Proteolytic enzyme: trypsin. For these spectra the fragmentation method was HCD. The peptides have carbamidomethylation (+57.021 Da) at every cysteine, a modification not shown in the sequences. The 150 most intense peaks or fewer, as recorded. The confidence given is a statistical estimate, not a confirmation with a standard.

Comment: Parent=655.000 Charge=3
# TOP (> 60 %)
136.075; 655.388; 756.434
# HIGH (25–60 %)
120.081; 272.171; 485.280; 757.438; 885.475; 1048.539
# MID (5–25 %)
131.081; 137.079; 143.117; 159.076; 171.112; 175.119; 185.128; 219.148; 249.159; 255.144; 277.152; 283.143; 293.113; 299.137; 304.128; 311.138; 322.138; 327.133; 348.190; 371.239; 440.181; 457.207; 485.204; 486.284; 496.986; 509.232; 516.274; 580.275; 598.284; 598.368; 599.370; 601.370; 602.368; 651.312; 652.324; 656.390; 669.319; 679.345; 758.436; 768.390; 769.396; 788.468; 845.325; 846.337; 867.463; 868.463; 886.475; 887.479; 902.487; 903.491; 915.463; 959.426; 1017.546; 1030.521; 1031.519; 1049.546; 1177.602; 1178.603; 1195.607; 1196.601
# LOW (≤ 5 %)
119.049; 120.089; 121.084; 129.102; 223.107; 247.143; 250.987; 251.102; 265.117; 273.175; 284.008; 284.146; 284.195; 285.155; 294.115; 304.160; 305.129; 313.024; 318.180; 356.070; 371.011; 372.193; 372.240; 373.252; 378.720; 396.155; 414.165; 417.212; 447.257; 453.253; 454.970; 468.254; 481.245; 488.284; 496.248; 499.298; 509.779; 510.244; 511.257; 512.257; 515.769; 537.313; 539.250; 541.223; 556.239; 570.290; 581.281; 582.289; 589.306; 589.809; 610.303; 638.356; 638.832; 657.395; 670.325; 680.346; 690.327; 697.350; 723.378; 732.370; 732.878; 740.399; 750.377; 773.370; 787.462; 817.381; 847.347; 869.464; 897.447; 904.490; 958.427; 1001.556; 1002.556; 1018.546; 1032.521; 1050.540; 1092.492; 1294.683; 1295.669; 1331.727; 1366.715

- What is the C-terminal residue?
  Arginine, written R.

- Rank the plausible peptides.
  ASYYLAVFYETGLNVPR, 99%

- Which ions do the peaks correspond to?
  136.08 (Imm-Y), 756.43 (y_7+), 485.28 (y_4+), 885.48 (y_8+), 272.17 (y_2+), 120.08 (Imm-F), 757.44 (y_7+ M+1), 1048.54 (y_9+), 283.14 (int FY-CO), 304.13 (b_3-H2O+), 580.28 (b_5-H2O+), 598.37 (y_5+), 886.48 (y_8+ M+1), 1195.61 (y_10+), 867.46 (y_8-H2O+), 371.24 (y_3+), 1049.55 (y_9+ M+1), 311.14 (int FY), 299.14 (int YY-CO), 348.19 (int YLA), 293.11 (int YE), 486.28 (y_4+ M+1), 175.12 (y_1+), 651.31 (b_6-H2O+), 669.32 (b_6+), 322.14 (b_3+), 1196.60 (y_10+ M+1), 1177.60 (y_10-H2O+), 327.13 (int YY), 159.08 (b_2+), 277.15 (int YL), 768.39 (b_7+), 1030.52 (y_9-H2O+), 137.08 (Imm-Y M+1), 1031.52 (y_9-H2O+ M+1), 915.46 (b_8+), 255.14 (y_2-NH3+), 457.21 (a_4+), 143.12 (int AV-CO), 758.44 (y_7+ M+2), 887.48 (y_8+ M+2), 440.18 (int FYE), 249.16 (int YL-CO), 868.46 (y_8-H2O+ M+1), 185.13 (int LA), 598.28 (b_5+), 485.20 (b_4+), 599.37 (y_5+ M+1), 171.11 (int AV), 219.15 (int VF-CO), 1178.60 (y_10-H2O+ M+1), 131.08 (a_2+), 769.40 (b_7+ M+1), 468.25 (y_4-NH3+), 750.38 (b_7-H2O+), 247.14 (int VF), 570.29 (a_5+), 414.17 (int SYY), 318.18 (int AVF), 265.12 (int YE-CO), 589.31 (y_10-H2O++), 581.28 (b_5-H2O+ M+1), 285.16 (int GLN), 284.20 (int LAV), 378.72 (y_7++), 897.45 (b_8-H2O+), 869.46 (y_8-H2O+ M+2), 589.81 (y_10-H2O++ M+1), 511.26 (int YYLA), 305.13 (b_3-H2O+ M+1), 638.36 (y_6-NH3+), 539.25 (int VFYE), 481.25 (int AVFY), 372.24 (y_3+ M+1), 396.16 (int SYY-H2O), 447.26 (int YLAV), 1294.68 (y_11+), 273.18 (y_2+ M+1), 284.15 (int FY-CO M+1), 670.33 (b_6+ M+1), 294.12 (int YE M+1), 223.11 (int SY-CO), 740.40 (a_7+), 515.77 (y_9-H2O++), 121.08 (Imm-F M+1), 582.29 (b_5-H2O+ M+2), 638.83 (y_11-H2O++), 512.26 (int YYLA M+1), 1032.52 (y_9-H2O+ M+2), 251.10 (int SY)

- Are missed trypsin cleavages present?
  No.

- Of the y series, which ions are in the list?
  y1, y2, y3, y4, y5, y7, y8, y9, y10 and y11.